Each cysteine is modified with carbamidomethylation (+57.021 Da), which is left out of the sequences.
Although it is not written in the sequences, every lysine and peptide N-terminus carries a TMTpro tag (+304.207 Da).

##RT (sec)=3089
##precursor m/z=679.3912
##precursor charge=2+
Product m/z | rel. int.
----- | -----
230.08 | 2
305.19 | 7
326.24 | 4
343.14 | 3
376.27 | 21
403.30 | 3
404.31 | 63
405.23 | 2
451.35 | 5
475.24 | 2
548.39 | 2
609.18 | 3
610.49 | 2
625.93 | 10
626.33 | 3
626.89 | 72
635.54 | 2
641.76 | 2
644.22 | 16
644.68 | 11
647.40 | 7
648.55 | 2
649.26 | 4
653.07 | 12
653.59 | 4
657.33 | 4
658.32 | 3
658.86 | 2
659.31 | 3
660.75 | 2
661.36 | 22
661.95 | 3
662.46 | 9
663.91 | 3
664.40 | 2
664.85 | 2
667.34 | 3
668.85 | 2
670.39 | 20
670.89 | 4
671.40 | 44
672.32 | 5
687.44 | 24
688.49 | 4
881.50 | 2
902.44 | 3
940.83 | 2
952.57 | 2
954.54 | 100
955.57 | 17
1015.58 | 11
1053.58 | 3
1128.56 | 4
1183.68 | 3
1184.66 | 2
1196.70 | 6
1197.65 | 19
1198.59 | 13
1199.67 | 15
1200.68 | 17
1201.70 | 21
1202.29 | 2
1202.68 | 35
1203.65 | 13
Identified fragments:
* 326.24 = y3-17
* 343.14 = y3
* 376.27 = a1
* 404.31 = b1
* 405.23 = b1 isotope
* 670.39 = p-18^2+
* 671.40 = y6
* 672.32 = y6 isotope
* 687.44 = b4
* 688.49 = b4 isotope
* 902.44 = b6
* 954.54 = y9
* 955.57 = y9 isotope
* 1015.58 = b7
* 1183.68 = b9
* 1184.66 = b9 isotope
Top hit: VPADSQLPAR (prob. 0.98)
Mods: only the fixed ones
Molecular formula: C53[13C]7H101N15[15N]2O18
Monoisotopic mass: 1356.7686 Da
Precursor error: -0.6 ppm
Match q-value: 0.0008
Source protein: N-acetylmuramoyl-L-alanine amidase (KY5_7686c, A0A291QMJ0)
Position in protein: 131-140
Species: Streptomyces formicae
Precursor neutral mass: 1356.768 Da
Order not fixed by the main ion series: P2-D4, S5-Q6, P8-A9

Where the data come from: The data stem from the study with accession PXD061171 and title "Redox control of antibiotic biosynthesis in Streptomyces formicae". Derived from Streptomyces formicae. The sample: material: whole-cell biomass; medium: SFM agar; time: 5 days growth. Peptides were generated by digestion with trypsin. Mass spectrometer Orbitrap Eclipse, fragmentation CID. Fragment m/z values are accurate only to about 0.5.